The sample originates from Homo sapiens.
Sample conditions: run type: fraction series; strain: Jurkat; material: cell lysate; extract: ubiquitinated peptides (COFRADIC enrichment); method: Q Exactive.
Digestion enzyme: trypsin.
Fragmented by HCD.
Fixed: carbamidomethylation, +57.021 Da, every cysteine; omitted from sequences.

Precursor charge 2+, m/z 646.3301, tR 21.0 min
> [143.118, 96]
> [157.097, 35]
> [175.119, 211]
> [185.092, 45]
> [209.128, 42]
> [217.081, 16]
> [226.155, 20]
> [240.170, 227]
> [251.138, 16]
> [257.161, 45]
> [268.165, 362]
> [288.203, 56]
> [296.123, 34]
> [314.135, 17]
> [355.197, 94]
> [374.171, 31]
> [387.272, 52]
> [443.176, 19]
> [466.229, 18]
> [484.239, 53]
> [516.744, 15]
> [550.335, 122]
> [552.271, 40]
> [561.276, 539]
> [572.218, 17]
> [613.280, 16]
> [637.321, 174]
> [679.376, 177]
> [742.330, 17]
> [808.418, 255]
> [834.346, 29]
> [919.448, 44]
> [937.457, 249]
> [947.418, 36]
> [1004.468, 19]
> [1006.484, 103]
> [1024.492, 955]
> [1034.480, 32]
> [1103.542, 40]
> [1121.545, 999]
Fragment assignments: 175.119 y1; 288.203 y2; 387.272 y3; 550.335 y4; 679.376 y5; 808.418 y6; 937.457 y7; 1024.492 y8; 1121.545 y9; 561.276 y9²⁺; 268.165 b2; 355.197 b3; 484.239 b4; 613.280 b5; 742.330 b6; 919.448 y7-H2O; 1006.484 y8-H2O; 1103.542 y9-H2O; 552.271 y9-H2O²⁺; 251.138 b2-NH3; 466.229 b4-H2O; 143.118 a1; 240.170 a2; 637.321 parent-H2O²⁺; 157.097 int. PS-CO; 185.092 int. PS; 217.081 int. SE; 296.123 int. PSE-H2O; 314.135 int. PSE; 443.176 int. PSEE; 572.218 int. PSEEE
Suggested sequence: (+42.01)-KPSEEEYVIR (prob. 0.95)
Modified residues: acetylation on the N-terminus | Error: +0.1 ppm | Protein match: Rho guanine nucleotide exchange factor 6 (ARHGEF6, Q15052) | Position in protein: 638-647 | Taxon: Homo sapiens | Order not fixed by the main ion series: none